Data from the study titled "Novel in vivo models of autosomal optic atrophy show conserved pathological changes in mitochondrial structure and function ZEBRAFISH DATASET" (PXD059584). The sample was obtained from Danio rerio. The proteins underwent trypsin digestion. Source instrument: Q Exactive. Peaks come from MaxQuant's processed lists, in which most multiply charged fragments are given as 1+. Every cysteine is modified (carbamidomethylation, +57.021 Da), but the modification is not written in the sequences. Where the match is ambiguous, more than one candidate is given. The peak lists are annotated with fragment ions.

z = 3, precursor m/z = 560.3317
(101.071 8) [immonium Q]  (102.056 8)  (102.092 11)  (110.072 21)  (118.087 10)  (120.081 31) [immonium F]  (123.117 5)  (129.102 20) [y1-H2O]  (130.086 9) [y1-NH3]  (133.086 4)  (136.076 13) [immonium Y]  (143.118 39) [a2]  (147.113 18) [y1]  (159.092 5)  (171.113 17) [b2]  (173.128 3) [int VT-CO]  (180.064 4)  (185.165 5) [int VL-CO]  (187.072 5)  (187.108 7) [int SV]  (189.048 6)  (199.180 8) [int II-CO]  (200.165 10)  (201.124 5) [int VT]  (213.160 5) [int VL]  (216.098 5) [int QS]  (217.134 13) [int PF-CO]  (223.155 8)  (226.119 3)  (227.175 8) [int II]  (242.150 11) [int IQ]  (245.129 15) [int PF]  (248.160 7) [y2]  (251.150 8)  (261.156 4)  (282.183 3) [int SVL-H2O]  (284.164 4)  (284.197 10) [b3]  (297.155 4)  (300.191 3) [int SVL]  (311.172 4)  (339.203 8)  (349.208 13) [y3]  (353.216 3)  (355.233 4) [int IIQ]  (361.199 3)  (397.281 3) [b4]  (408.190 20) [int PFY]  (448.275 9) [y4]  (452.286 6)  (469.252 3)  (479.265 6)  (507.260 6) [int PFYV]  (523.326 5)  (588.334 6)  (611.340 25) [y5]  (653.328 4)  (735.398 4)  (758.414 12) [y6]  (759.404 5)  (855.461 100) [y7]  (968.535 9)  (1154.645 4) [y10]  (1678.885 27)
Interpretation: GIIIQSVLPFYVTTK (99%)
Modifications: none | Precursor error: +1.6 ppm | Intensity explained: 68% | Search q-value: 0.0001 | From protein: Very-long-chain 3-oxoacyl-CoA reductase-B (hsd17b12b, Q6QA33) | Residues: 222-236 | Species: Danio rerio | Order taken from the database: G1-I2, S6-L8